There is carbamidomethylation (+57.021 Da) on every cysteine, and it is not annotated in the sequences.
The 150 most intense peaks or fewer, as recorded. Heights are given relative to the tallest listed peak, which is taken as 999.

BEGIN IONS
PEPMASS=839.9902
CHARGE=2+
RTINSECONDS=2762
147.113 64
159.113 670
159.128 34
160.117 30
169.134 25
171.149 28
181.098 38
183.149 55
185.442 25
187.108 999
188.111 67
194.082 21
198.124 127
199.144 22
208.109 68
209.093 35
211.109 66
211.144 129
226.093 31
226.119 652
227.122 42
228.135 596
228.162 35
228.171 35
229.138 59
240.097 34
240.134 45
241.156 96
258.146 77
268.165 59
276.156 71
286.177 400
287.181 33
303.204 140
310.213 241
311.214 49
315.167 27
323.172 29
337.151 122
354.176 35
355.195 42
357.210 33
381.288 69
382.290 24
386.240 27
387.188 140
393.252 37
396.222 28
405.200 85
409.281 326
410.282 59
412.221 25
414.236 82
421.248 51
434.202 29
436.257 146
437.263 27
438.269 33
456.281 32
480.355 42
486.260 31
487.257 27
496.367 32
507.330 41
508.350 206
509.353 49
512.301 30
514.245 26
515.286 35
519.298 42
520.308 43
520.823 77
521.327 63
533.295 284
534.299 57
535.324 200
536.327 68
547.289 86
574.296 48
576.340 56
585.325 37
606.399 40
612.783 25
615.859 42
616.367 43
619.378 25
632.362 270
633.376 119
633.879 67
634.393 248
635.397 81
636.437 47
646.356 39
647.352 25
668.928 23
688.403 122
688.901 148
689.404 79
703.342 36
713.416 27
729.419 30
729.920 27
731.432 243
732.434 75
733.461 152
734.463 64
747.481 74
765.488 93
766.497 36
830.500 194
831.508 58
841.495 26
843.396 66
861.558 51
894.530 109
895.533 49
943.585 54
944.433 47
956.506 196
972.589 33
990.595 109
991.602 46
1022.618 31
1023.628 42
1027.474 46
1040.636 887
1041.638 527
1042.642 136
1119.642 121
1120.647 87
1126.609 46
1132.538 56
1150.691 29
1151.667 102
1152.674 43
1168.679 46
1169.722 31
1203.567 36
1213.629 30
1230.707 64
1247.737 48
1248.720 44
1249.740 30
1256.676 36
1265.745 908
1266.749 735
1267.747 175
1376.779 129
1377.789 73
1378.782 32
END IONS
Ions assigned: 187.108 is b2, 1265.745 is y11, 1040.636 is y9, 1266.749 is y11 isotope, 159.113 is a2, 226.119 is int. QP, 228.135 is int. VQ, 1041.638 is y9 isotope, 286.177 is b3, 409.281 is int. PLVV, 533.295 is y4, 632.362 is y5, 634.393 is int. PQPLVV, 731.432 is y6, 310.213 is int. PLV, 508.350 is int. PLVVV, 535.324 is int. PQPLV, 830.500 is y7, 1267.747 is y11 2nd isotope, 688.901 is y12-NH3 2+, 436.257 is int. PQPL, 387.188 is y3-H2O, 1042.642 is y9 2nd isotope, 211.144 is int. PL, 1376.779 is y12-NH3, 198.124 is int. QP-CO, 688.403 is y12-H2O 2+, 633.376 is y11 2+, 1151.667 is y10-NH3, 405.200 is y3, 414.236 is b4, 635.397 is int. PQPLVV isotope, 689.404 is y12-NH3 2+ isotope, 258.146 is y2-H2O, 520.823 is y9 2+, 732.434 is y6 isotope, 1377.789 is y12-NH3 isotope, 276.156 is y2, 536.327 is int. PQPLV isotope, 633.879 is y11 2+ isotope, 188.111 is b2 isotope, 147.113 is y1, 521.327 is y9 2+ isotope, 229.138 is int. VQ isotope, 268.165 is b3-H2O, 410.282 is int. PLVV isotope, 831.508 is y7 isotope, 534.299 is y4 isotope, 576.340 is y10-NH3 2+, 183.149 is int. PL-CO, 943.585 is y8, 509.353 is int. PLVVV isotope, 311.214 is int. PLV isotope, 1247.737 is y11-H2O, 1248.720 is y11-NH3, 1152.674 is y10-NH3 isotope, 227.122 is int. QP isotope, 354.176 is int. QPQ, 228.171 is int. VK, 515.286 is y4-H2O, 287.181 is b3 isotope, 438.269 is int. QPLV, 1378.782 is y12-NH3 2nd isotope, 456.281 is int. VVKE, 1022.618 is y9-H2O, 486.260 is int. VKEE, 160.117 is a2 isotope, 323.172 is int. PQP, 1150.691 is y10-H2O, 171.149 is int. VV-CO, 396.222 is b4-H2O, 437.263 is int. PQPL isotope, 386.240 is a4, 713.416 is y6-H2O, 199.144 is int. VV
Top candidate: SVVQPQPLVVVKEEK [confident, 99%]
Chemical formula: C76H131N19O23
Theoretical neutral mass: 1677.9665 Da
Precursor error: -0.4 ppm
Bonds covered: 12 of 14
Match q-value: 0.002
Protein: Bromodomain-containing protein 4 (BRD4, O60885)
Organism: Homo sapiens
Peptide ends: one end was not made by the enzyme
Residues the ladder does not order: S1-V2, P5-Q6

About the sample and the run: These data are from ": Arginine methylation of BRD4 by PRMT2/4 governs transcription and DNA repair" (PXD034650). The material is from Homo sapiens. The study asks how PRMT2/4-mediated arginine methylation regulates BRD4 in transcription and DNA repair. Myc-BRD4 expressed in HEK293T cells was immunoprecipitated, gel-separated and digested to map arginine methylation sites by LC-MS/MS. The sample: strain: HEK293T; material: Myc-BRD4 immunoprecipitate gel band; genotype: overexpression of Myc-BRD4. The peptides come from proteins digested with trypsin. Fragmentation: HCD; instrument: Orbitrap Fusion Lumos.